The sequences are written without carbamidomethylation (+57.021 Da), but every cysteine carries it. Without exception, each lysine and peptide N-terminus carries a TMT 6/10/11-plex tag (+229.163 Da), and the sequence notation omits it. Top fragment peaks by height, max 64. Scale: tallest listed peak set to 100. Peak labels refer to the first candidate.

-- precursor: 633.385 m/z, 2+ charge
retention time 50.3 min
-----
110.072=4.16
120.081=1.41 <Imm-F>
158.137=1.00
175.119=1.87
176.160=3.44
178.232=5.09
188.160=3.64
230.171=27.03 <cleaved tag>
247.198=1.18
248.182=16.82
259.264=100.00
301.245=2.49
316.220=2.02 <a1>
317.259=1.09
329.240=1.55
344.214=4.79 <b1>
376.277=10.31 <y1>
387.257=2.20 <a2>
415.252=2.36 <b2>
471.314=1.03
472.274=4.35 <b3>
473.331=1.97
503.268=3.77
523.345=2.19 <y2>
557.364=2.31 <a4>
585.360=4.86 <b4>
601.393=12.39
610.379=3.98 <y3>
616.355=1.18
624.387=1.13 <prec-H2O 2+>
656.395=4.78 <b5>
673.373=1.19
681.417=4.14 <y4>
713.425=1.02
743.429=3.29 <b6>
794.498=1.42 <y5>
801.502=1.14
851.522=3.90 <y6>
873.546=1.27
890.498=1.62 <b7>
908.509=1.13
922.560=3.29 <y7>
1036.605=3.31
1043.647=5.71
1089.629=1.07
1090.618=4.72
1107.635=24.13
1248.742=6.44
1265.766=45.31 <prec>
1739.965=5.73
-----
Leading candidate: NAGLASFK
Probability correct: 0.99
Elemental formula: C52[13C]8H98N12[15N]2O15 | Calculated monoisotopic mass: 1264.7545 Da | Intensity explained: 38% | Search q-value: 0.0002 | Protein's organism: Bacillus subtilis | Precursor neutral mass: 1264.755 Da | Order not fixed by the main ion series: none

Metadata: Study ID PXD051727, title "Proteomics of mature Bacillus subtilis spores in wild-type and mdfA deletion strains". Sample origin: Bacillus subtilis PY79. Experimental condition: strain: PY79; material: mature spores; extract: high pH reversed-phase peptide fraction; fraction: 7. Digested with trypsin. These spectra were measured on Orbitrap Fusion.